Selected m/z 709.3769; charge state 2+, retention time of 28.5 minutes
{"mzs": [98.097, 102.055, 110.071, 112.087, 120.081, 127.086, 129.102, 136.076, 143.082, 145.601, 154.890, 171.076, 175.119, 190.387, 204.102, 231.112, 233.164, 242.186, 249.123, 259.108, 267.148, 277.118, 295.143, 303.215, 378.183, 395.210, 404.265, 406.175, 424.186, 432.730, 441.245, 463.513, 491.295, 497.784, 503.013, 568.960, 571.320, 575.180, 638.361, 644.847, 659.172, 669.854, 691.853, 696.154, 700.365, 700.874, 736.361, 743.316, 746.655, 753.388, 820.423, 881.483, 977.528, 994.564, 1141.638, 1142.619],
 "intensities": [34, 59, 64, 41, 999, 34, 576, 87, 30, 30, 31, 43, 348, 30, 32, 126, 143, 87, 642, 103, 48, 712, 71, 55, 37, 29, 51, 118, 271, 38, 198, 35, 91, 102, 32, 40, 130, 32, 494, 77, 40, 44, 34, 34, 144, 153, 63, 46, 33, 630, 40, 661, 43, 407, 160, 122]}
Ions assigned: 102.055 [a1]; 112.087 [imm(R-NH3)]; 120.081 [imm(F)]; 175.119 [y1]; 242.186 [internal-LK]; 249.123 [a2]; 259.108 [b2-H2O]; 267.148 [internal-FF-CO]; 277.118 [b2]; 295.143 [internal-FF]; 303.215 [y2]; 404.265 [y3]; 406.175 [b3-H2O]; 424.186 [b3]; 432.730 [y7-NH3^2+]; 441.245 [y7^2+]; 491.295 [y4]; 497.784 [y8^2+]; 571.320 [y9^2+]; 638.361 [y5]; 644.847 [y10^2+]; 700.365 [p-H2O^2+]; 700.874 [p-NH3^2+]; 736.361 [y6-NH3]; 753.388 [y6]; 881.483 [y7]; 977.528 [y8-NH3]; 994.564 [y8]; 1141.638 [y9]
Candidates, best first:
1) EFFLKDFSTKR (prob. 99%)
Molecular formula: C67H100N16O18; Theoretical neutral mass: 1416.7402 Da; Mass error: -0.6 ppm; Explained intensity: 79%; Backbone bonds with an ion: 10 of 10; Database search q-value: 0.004; Organism: Homo sapiens; Neutral mass: 1416.739 Da; Order not fixed by the main ion series: none

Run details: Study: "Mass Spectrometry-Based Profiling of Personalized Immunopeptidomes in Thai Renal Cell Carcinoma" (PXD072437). Sample origin: Homo sapiens. Protease treatment was omitted before the peptides were measured. MS instrument: Q Exactive HF.